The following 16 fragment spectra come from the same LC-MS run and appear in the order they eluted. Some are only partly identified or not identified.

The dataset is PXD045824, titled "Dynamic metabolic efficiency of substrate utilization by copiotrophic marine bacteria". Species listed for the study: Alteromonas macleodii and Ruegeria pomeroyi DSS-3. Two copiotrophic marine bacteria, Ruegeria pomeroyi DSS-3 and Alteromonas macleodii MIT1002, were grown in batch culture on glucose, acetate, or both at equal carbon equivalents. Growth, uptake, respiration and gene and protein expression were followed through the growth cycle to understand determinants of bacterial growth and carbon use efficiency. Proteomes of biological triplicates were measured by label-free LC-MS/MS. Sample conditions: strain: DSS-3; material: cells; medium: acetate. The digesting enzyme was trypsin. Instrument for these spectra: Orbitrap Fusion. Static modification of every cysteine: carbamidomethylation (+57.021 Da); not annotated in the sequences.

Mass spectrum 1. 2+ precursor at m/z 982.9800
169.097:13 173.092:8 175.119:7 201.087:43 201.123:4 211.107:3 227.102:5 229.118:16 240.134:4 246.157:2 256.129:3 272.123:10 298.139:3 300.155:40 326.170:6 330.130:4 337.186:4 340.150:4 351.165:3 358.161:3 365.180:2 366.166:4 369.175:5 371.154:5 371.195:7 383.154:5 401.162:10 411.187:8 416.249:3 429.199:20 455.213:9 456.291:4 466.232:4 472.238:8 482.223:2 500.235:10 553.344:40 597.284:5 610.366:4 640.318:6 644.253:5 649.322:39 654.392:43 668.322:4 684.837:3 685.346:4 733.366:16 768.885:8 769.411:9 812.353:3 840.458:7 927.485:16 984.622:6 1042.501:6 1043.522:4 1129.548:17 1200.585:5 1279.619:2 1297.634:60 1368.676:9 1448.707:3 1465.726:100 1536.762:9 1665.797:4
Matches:
* AEVEAPAPASDSADTPPLAR, high, 99%
Share of listed intensity explained: 86%
Marked peaks: 169.10 AP internal | 173.09 a2 | 175.12 y1 | 201.09 b2 | 201.12 EV-CO internal | 211.11 EV-H2O internal | 229.12 EV internal | 240.13 APA internal | 246.16 y2 | 256.13 PAS internal | 298.14 EAP internal | 300.16 b3 | 337.19 APAP internal | 340.15 EVE-H2O internal | 358.16 EVE internal | 369.18 EAPA internal | 371.15 PASD internal | 411.19 b4-H2O | 429.20 b4 | 456.29 y4 | 472.24 a5 | 482.22 b5-H2O | 500.24 b5 | 553.34 y5 | 597.28 b6 | 640.32 y13-H2O++ | 649.32 y13++ | 654.39 y6 | 668.32 b7 | 684.84 y14++ | 733.37 y15++ | 768.89 y16++ | 769.41 y7 | 840.46 y8 | 927.49 y9 | 1129.55 y11 | 1200.59 y12 | 1279.62 y13-H2O | 1297.63 y13 | 1368.68 y14 | 1448.71 y15-NH3 | 1465.73 y15 | 1536.76 y16 | 1665.80 y17

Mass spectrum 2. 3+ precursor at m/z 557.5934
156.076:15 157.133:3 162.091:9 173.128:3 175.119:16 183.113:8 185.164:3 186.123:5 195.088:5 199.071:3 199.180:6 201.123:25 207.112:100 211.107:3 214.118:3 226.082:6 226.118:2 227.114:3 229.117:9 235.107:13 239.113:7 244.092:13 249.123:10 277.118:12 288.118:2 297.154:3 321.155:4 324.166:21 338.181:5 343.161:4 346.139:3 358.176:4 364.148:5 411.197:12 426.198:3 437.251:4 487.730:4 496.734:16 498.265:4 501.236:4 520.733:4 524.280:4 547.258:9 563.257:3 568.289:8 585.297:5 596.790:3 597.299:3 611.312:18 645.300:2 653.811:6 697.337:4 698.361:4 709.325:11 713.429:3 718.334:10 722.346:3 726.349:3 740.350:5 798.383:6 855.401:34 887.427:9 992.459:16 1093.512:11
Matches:
* SFENVTHGTEMVYR isolated at M+1, high, 99%
Share of listed intensity explained: 70%
Marked peaks: 173.13 VT-CO internal | 175.12 y1 | 183.11 VT-H2O internal | 186.12 NV-CO internal | 195.09 HG internal | 201.12 VT internal | 207.11 a2 | 214.12 NV internal | 226.08 EN-H2O internal | 235.11 b2 | 239.11 TH internal | 244.09 EN internal | 249.12 FE-CO internal | 277.12 FE internal | 288.12 GTE internal | 321.16 y2-NH3 | 338.18 y2 | 343.16 ENV internal | 346.14 b3-H2O | 364.15 b3 | 437.25 y3 | 487.73 y8-H2O++ | 496.73 y8++ | 547.26 y9++ | 568.29 y4 | 596.79 y10++ | 645.30 y11-NH3++ | 653.81 y11++ | 697.34 y5 | 709.33 y12-H2O++ | 718.33 y12++ | 798.38 y6 | 855.40 y7 | 992.46 y8 | 1093.51 y9

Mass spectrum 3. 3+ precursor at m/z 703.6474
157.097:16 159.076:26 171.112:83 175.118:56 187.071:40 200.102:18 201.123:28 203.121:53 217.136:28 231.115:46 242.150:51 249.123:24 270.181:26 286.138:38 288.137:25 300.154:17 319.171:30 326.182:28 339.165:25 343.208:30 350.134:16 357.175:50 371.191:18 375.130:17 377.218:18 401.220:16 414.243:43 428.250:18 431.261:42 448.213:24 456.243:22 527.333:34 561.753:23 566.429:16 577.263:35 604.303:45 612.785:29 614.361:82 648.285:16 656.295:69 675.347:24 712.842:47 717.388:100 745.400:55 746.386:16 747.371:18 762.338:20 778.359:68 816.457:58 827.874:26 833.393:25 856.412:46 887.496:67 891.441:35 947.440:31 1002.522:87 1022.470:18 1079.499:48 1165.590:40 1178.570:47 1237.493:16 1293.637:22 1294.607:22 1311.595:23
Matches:
* ADLGVMISAS(+79.97)HNSAEDNGIK, fairly high, 95%
Share of listed intensity explained: 34%
Marked peaks: 159.08 a2 | 187.07 b2 | 270.18 LGV internal | 286.14 DLG internal | 288.14 GVM internal | 300.15 b3 | 339.17 b4-H2O | 357.18 b4 | 401.22 LGVM internal | 428.25 a5 | 431.26 y4 | 456.24 b5 | 577.26 y11-H3PO4++ | 612.79 y12-H3PO4++ | 656.30 y13-H3PO4++ | 712.84 y14-H3PO4++ | 778.36 y15-H3PO4++ | 833.39 y8 | 856.41 y17-H3PO4++ | 947.44 y9 | 1178.57 b12-H3PO4 | 1311.60 y13-H3PO4

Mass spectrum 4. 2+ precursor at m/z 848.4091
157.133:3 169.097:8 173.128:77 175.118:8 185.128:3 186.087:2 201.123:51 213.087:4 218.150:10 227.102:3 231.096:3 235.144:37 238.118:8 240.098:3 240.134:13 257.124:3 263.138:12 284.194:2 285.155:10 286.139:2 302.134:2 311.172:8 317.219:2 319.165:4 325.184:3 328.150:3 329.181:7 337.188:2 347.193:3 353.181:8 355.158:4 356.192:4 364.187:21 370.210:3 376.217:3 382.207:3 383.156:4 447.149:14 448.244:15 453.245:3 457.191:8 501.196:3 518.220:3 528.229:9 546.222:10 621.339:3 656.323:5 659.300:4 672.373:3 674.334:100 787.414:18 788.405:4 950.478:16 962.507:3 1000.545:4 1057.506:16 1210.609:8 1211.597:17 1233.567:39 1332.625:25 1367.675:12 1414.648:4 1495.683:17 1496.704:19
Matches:
* TVYVN(-17.03)GEYLPETEAK, medium, 70%
Marked peaks: 173.13 a2 | 201.12 b2 | 213.09 ET-H2O internal | 218.15 y2 | 227.10 PE internal | 231.10 ET internal | 235.14 VY-CO internal | 263.14 VY internal | 302.13 TEA internal | 328.15 PET internal | 329.18 y3-H2O | 347.19 y3 | 364.19 b3 | 383.16 VN(-17.03)GE internal | 447.15 N(-17.03)GEY internal | 448.24 y4 | 457.19 PETE internal | 528.23 PETEA internal | 656.32 y6-H2O | 674.33 y6 | 787.41 y7 | 950.48 y8 | 1233.57 y11 | 1332.63 y12 | 1495.68 y13

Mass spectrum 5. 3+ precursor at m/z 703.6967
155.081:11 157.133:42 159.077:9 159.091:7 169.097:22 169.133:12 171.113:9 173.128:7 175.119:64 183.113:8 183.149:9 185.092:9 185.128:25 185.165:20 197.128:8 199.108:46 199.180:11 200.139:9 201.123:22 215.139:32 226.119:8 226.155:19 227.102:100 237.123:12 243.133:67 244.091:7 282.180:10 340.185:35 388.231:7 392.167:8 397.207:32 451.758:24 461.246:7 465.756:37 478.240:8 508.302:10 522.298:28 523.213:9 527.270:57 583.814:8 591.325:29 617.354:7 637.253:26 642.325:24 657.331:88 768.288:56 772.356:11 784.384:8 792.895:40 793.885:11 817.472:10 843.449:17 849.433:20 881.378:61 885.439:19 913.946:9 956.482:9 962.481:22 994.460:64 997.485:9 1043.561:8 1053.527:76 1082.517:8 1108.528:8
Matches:
* LAPELPKDHIIIMNMCGR isolated at M+1, high, 99%
Share of listed intensity explained: 35%
Marked peaks: 157.13 a2 | 175.12 y1 | 185.13 b2 | 282.18 b3 | 340.19 PEL internal | 392.17 y3 | 478.24 PKDH internal | 523.21 y4 | 591.33 PKDHI internal | 637.25 y5 | 768.29 y6 | 784.38 y13-NH3++ | 792.90 y13++ | 849.43 y14++ | 881.38 y7 | 913.95 y15++ | 962.48 y16++ | 994.46 y8

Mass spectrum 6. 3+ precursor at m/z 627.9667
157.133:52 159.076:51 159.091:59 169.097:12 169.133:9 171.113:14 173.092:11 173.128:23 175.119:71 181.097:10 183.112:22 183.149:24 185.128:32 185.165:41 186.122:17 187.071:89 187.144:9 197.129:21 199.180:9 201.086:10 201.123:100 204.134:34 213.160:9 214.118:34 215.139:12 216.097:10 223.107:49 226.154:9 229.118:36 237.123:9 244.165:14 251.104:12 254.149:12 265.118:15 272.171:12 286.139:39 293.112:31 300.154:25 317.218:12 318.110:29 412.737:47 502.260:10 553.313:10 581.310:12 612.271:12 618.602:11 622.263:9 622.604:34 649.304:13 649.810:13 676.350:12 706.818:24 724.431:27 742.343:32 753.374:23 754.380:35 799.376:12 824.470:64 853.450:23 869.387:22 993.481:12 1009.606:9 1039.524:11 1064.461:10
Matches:
* GEVIADGPSTDMGELALGK, carrying a sodium ion in place of a proton (+21.982 Da) at an undetermined site, low, 40%
Marked peaks: 159.08 a2 | 186.12 y2-H2O | 187.07 b2 | 204.13 y2 | 286.14 b3 | 300.15 IAD internal | 317.22 y3 | 318.11 MGE internal | 649.30 y13++ | 649.81 y13++ iso1 | 706.82 y14++ | 742.34 y15++ | 1064.46 b11

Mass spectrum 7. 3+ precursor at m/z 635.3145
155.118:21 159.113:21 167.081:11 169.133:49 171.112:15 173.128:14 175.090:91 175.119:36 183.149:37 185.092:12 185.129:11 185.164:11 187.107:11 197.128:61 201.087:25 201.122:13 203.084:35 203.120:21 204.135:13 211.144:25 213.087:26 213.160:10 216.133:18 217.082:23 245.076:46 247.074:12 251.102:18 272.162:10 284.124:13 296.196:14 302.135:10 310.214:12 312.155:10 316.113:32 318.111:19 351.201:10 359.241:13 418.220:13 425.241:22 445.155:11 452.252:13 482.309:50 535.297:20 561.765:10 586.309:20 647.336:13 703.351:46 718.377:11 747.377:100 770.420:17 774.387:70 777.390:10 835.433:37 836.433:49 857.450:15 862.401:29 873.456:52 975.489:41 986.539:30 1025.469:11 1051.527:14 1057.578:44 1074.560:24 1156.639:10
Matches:
* AMDEAETVALVAGGHTFGK, high, 99%
Share of listed intensity explained: 32%
Marked peaks: 175.09 a2 | 187.11 y2-NH3 | 203.08 b2 | 204.14 y2 | 272.16 TVA internal | 284.12 AET-H2O internal | 302.14 AET internal | 316.11 DEA internal | 318.11 b3 | 351.20 y3 | 445.16 DEAE internal | 452.25 y4 | 703.35 y7 | 774.39 y8 | 873.46 y9 | 986.54 y10 | 1057.58 y11 | 1156.64 y12

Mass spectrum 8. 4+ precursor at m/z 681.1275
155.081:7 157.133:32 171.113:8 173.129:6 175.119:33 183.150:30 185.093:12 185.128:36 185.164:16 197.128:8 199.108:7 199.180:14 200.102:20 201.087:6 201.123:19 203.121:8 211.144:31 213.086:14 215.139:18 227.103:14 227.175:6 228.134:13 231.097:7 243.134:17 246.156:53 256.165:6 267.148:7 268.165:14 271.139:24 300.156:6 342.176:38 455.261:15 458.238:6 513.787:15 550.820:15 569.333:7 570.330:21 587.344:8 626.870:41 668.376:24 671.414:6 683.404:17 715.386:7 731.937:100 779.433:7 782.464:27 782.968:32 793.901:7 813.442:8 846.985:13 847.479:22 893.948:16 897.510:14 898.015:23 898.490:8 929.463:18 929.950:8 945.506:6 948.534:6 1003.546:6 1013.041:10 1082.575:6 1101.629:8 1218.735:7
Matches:
* AAQAILEETTETPILIGRPEVIEAR isolated at M+1, high, 99%
Share of listed intensity explained: 72%
Marked peaks: 157.13 AI-CO internal | 171.11 IG internal | 175.12 y1 | 183.15 PI-CO internal | 185.13 AI internal | 199.11 TP internal | 199.18 IL-CO internal | 200.10 AQ internal | 201.09 EA internal | 211.14 PI internal | 213.09 ET-H2O internal | 215.14 LE-CO internal | 227.10 PE internal | 227.18 IL internal | 231.10 ET internal | 243.13 LE internal | 246.16 y2 | 271.14 b3 | 342.18 b4 | 455.26 b5 | 513.79 y9++ | 569.33 y5-H2O | 570.33 y10++ | 587.34 y5 | 626.87 y11++ | 683.40 y12++ | 731.94 y13++ | 782.46 y14++ | 782.97 y14++ iso1 | 813.44 y7 | 846.99 y15++ | 897.51 y16++ | 898.02 y16++ iso1 | 945.51 b18-H2O++ | 1003.55 y18-H2O++

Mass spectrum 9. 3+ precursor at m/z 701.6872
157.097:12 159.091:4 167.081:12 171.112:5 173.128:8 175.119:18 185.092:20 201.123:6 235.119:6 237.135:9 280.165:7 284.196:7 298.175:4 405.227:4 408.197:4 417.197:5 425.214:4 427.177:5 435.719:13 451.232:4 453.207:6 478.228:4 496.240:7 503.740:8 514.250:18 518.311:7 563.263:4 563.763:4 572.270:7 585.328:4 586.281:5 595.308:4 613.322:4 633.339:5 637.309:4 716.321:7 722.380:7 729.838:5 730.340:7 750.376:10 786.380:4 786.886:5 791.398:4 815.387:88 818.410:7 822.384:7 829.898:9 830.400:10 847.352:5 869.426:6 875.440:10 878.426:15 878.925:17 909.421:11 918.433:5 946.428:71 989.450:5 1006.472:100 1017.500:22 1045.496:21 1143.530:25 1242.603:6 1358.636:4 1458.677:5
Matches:
* VALIFQPAEEEGGGADIMVR isolated at M+1, low, 55%
* VALIFQ(+0.98)PAEEEGGGADIMVR, very low, 35%
Either deamidation, or the instrument picked a heavier isotope.
Marked peaks (best match): 171.11 b2 | 175.12 y1 | 284.20 b3 | 405.23 y3 | 518.31 y4 | 633.34 y5 | 818.41 y8 | 875.44 y9

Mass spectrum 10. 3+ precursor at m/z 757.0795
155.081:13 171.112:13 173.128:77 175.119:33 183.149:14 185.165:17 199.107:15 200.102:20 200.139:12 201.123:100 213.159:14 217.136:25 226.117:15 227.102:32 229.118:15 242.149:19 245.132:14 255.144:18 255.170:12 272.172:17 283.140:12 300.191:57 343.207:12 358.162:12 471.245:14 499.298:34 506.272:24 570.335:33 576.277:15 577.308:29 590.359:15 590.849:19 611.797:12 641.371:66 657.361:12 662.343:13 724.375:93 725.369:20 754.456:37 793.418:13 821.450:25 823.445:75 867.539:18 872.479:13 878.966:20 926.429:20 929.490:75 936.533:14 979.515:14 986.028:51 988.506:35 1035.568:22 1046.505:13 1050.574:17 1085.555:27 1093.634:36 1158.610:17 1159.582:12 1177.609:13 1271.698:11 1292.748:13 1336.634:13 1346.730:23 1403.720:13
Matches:
* VEELIVPGQGFGLGPITQGTQK isolated at M+1, fairly high, 85%
Share of listed intensity explained: 16%
Marked peaks: 201.12 a2 | 229.12 b2 | 358.16 b3 | 471.25 b4 | 662.34 y6 | 793.42 y16++ | 872.48 y8 | 929.49 y9

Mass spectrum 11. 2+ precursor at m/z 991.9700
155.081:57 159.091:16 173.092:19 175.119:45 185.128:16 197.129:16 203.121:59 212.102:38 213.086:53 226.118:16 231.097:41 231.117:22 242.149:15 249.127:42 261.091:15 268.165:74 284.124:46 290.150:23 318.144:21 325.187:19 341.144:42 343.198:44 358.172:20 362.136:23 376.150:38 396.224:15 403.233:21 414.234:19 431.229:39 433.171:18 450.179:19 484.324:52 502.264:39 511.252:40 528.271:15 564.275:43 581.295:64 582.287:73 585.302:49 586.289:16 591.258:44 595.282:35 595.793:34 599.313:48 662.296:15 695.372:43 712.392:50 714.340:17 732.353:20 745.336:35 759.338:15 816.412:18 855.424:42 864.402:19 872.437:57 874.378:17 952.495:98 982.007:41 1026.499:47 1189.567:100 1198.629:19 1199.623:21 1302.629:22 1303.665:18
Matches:
* AGITANAICPGYIATEMVM, high, 99%
Share of listed intensity explained: 40%
Marked peaks: 231.12 y2-H2O | 242.15 b3 | 249.13 y2 | 318.14 PGY internal | 325.19 b4-H2O | 343.20 b4 | 358.17 TANA internal | 362.14 TEM internal | 396.22 b5-H2O | 414.23 b5 | 431.23 PGYI internal | 433.17 ATEM internal | 502.26 PGYIA internal | 511.25 b6-NH3 | 528.27 b6 | 581.30 b7-H2O | 582.29 b7-NH3 | 599.31 b7 | 695.37 b8-NH3 | 712.39 b8 | 872.44 b9 | 1026.50 b11 | 1189.57 b12 | 1302.63 b13

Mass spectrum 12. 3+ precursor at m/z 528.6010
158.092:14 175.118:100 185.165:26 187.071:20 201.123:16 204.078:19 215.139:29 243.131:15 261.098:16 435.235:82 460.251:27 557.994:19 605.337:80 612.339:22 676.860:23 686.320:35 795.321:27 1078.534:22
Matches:
* CAEGILEALGIPYR plus a sodium ion in place of a proton (+21.982 Da), site not determined, low, 40%
Marked peaks: 158.09 y1-NH3 | 175.12 y1 | 187.07 EG internal | 204.08 a2 | 435.24 y3 | 605.34 y5 | 612.34 y11++ | 676.86 y12++

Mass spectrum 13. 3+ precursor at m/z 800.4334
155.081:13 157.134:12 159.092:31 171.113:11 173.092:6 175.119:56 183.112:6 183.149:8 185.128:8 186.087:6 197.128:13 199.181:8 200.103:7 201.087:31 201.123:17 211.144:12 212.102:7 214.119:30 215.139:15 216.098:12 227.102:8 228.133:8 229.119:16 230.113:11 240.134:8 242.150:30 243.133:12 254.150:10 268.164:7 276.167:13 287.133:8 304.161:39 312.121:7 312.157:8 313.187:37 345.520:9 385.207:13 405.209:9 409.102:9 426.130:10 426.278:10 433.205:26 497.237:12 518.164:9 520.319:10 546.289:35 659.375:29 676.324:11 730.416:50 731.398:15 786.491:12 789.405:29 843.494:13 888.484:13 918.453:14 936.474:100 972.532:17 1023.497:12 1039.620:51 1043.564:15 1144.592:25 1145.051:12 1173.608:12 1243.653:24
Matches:
* AAIGITATQISQAEAEIALLEER isolated at M+1, high, 98%
Share of listed intensity explained: 50%
Marked peaks: 155.08 TA-H2O internal | 157.13 AI-CO internal | 171.11 IG internal | 173.09 TA internal | 175.12 y1 | 183.11 IS-H2O internal | 185.13 AI internal | 197.13 IT-H2O internal | 200.10 QA internal | 201.09 AE internal | 201.12 IS internal | 212.10 TQ-H2O internal | 215.14 IT internal | 216.10 SQ internal | 230.11 TQ internal | 242.15 QI internal | 243.13 EI internal | 287.13 y2-NH3 | 304.16 y2 | 313.19 b4 | 385.21 AEIA internal | 433.21 y3 | 546.29 y4 | 659.38 y5 | 730.42 y6 | 843.49 y7 | 972.53 y8 | 1043.56 y9 | 1243.65 y11

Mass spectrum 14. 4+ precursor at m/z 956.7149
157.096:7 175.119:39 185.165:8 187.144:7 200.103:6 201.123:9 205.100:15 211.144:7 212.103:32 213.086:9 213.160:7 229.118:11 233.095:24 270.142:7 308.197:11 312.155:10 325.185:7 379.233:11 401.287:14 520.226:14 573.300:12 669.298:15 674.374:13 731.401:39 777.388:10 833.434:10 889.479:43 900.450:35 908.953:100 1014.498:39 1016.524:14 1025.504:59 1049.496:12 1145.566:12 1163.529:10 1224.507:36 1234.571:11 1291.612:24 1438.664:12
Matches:
* TMMGVTSADM(+15.99)AQLVETLPNPPLAFGANCGTGASDILR isolated at M+1, medium, 80%
Marked peaks: 157.10 GV internal | 175.12 y1 | 185.17 LV-CO internal | 200.10 AQ internal | 201.12 VT internal | 205.10 a2 | 211.14 LP internal | 212.10 PN internal | 213.16 LV internal | 229.12 VE internal | 233.10 b2 | 308.20 PPL internal | 325.19 LPN internal | 379.23 PPLA internal | 401.29 y3 | 520.23 b5 | 674.37 y6 | 731.40 y7 | 889.48 y9 | 900.45 y18-NH3++ | 908.95 y18++ | 1014.50 y20++ | 1049.50 y10 | 1163.53 y11 | 1234.57 y12 | 1291.61 y13 | 1438.66 y14

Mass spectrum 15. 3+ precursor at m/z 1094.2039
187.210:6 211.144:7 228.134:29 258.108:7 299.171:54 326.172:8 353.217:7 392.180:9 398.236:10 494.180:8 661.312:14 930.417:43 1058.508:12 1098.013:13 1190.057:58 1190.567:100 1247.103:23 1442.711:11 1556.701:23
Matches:
* LNAVIDYLPSPLDVVDYMGFKPGDEEEVR, fairly high, 90%
Share of listed intensity explained: 86%
Marked peaks: 211.14 LP internal | 228.13 b2 | 299.17 b3 | 326.17 PLD internal | 392.18 IDY internal | 398.24 b4 | 661.31 y5 | 930.42 y8 | 1058.51 y9 | 1098.01 y19++ | 1190.06 y21++ | 1190.57 y21++ iso1 | 1556.70 y13

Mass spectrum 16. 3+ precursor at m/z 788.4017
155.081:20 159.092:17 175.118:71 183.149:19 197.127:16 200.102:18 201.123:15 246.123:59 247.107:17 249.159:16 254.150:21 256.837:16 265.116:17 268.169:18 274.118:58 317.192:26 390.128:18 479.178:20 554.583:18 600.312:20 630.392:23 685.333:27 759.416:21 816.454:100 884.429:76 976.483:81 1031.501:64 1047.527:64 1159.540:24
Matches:
* SWFDGPLALSGAIACGESLLAAR isolated at M+1, fairly high, 90%
Share of listed intensity explained: 55%
Marked peaks: 155.08 GP internal | 159.09 W immonium | 175.12 y1 | 201.12 LS internal | 246.12 a2 | 274.12 b2 | 317.19 y3 | 630.39 y6 | 816.45 y8 | 976.48 y9 | 1047.53 y10